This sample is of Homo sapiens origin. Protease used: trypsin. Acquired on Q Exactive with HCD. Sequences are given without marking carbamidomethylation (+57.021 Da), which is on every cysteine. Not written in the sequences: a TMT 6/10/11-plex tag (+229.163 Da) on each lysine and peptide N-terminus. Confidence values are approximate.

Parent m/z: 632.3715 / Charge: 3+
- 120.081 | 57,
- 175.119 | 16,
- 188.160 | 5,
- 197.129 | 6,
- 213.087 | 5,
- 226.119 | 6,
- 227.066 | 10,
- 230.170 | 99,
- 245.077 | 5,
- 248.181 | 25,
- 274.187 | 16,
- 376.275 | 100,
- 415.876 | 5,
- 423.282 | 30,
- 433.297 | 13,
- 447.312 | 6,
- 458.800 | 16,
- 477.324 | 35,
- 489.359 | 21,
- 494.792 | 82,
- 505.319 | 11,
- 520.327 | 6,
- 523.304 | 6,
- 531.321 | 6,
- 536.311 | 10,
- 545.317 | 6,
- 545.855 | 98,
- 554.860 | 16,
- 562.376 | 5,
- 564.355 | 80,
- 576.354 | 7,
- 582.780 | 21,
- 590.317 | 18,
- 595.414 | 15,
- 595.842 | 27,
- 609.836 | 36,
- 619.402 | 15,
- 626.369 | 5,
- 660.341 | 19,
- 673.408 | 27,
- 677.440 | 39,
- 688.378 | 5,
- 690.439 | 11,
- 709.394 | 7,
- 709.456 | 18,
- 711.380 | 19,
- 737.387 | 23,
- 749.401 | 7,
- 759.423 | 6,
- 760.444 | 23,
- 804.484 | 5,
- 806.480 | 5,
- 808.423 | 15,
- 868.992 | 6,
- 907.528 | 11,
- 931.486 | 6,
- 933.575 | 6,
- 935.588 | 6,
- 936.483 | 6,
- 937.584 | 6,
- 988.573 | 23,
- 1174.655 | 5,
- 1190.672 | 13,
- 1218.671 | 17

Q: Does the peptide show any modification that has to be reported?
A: No, there is none to report.

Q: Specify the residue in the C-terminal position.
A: The residue is lysine (K).

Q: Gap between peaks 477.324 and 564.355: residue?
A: With a residue mass of 87.032, serine (S) matches the gap of 87.031.

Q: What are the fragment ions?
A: imm. F at 120.081; intact tag at 230.170; y1 at 376.275; y2 at 477.324; b6(2+) at 494.792; b7-18(2+) at 536.311; b7(2+) at 545.317; y3 at 564.355; b3-17 at 595.414; b8(2+) at 609.836; p-18(3+) at 626.369; y4 at 677.440; b4-17 at 709.456; y5 at 806.480; y6 at 907.528; b6 at 988.573; a8 at 1190.672; b8 at 1218.671

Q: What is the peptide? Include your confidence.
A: RLLNFDTELSTK
Probability: 99%

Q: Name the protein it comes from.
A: E3 ubiquitin-protein ligase RNF213 (RNF213, Q63HN8), residues 4660 to 4671.

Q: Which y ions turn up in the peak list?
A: y1, y2, y3, y4, y5 and y6.

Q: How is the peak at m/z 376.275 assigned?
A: Assignment for m/z 376.275: y1, i.e. the last residue (K), charge 1+.

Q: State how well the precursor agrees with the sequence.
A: m/z calculated: 632.3716. Resulting error: -0.2 ppm.